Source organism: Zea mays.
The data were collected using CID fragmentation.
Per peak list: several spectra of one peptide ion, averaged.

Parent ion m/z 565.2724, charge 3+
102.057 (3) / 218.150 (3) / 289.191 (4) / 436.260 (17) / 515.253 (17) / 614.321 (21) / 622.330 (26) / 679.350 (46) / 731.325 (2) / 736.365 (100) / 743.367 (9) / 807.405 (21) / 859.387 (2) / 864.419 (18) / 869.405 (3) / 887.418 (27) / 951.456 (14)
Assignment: GKDDVVESGAGGGEFAAK
Probability: 99%
Mods: none | Intensity explained: 99% | Residues whose order the peaks leave open: G1-V5, G13-E14, A17-K18
Fragment annotation: 736.365: y8, 679.350: y7, 887.418: b9, 622.330: y6, 614.321: b6, 807.405: y9, 864.419: y10, 515.253: b5, 436.260: y4, 951.456: y11, 743.367: b7, 289.191: y3, 869.405: b9-H2O, 218.150: y2, 102.057: immonium E